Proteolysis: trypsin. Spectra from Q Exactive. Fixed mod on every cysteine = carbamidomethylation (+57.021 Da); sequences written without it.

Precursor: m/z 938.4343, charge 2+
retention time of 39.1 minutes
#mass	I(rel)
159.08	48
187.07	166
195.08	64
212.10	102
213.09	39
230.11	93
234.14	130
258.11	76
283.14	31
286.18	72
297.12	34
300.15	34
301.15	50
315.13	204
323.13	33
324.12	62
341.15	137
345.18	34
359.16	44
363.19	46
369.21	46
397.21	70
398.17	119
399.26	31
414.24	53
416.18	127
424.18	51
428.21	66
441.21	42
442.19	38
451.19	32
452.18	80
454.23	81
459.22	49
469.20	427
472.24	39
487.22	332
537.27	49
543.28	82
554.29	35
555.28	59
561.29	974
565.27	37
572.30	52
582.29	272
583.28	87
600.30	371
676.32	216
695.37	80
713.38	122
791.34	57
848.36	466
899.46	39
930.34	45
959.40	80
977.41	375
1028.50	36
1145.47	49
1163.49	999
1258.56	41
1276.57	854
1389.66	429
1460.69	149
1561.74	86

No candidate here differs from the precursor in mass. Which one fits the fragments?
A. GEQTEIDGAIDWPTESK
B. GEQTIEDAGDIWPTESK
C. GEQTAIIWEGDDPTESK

Answer C: GEQTAIIWEGDDPTESK. Matches among the b and y ions: 8 for A, 8 for B and 20 for C.

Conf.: 0.99
Peak labels:
1163.49 → y10
561.29 → y5
1276.57 → y11
848.36 → y8
1389.66 → y12
469.20 → b5-H2O
977.41 → y9
600.30 → b6
487.22 → b5
582.29 → b6-H2O
676.32 → y6
315.13 → b3
187.07 → b2
1460.69 → y13
341.15 → internal EQT-H2O
234.14 → y2
416.18 → b4
713.38 → b7
398.17 → b4-H2O
212.10 → internal QT-H2O
230.11 → internal QT
583.28 → b6-H2O+i
1561.74 → y14
543.28 → y5-H2O
695.37 → b7-H2O
959.40 → y9-H2O
258.11 → internal EQ
286.18 → internal TAI
791.34 → y7
414.24 → internal QTAI
572.30 → a6
301.15 → internal QTA
459.22 → a5
1145.47 → y10-H2O
159.08 → a2
363.19 → y3
359.16 → internal EQT
1258.56 → y11-H2O
899.46 → b8
213.09 → internal DP
1028.50 → b9
297.12 → b3-H2O
345.18 → y3-H2O
399.26 → internal TAII
283.14 → internal QTA-H2O